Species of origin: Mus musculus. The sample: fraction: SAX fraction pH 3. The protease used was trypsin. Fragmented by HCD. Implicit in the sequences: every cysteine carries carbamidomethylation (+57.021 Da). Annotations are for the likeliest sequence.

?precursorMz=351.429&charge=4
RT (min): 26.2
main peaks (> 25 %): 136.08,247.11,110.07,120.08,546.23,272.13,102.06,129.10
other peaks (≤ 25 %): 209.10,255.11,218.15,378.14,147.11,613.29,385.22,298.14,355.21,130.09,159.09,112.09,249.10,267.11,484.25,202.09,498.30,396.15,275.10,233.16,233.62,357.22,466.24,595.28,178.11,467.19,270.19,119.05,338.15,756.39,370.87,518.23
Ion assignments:
147.11	y1
218.15	y2
355.21	y3
178.11	y3 2+
484.25	y4
613.29	y5
370.87	y9 3+
129.10	y1-H2O
130.09	y1-NH3
466.24	y4-H2O
233.62	y4-H2O 2+
595.28	y5-H2O
298.14	y5-H2O 2+
275.10	b2-H2O
546.23	b4-H2O
102.06	a1
209.10	internal-HA
249.10	internal-EH-H2O
267.11	internal-EH
270.19	internal-RL
272.13	internal-DR
338.15	internal-EHA
378.14	internal-EEH-H2O
385.22	internal-DRL
396.15	internal-EEH
467.19	internal-EEHA
498.30	internal-DRLL
110.07	immonium H
112.09	immonium R-NH3
136.08	immonium Y
Plausible peptides:
1. EYDRLLEEHAK, 0.99
Mods: none
Elemental formula: C61H95N17O21
Theoretical neutral mass: 1401.6888 Da
Intensity explained: 75%
Bonds covered: 6 of 10
Protein: B-cell receptor-associated protein 31 (Bcap31, Q61335)
Protein positions: 221-231
Measured neutral mass: 1401.687 Da
Order taken from the database: E1-Y2, D3-L6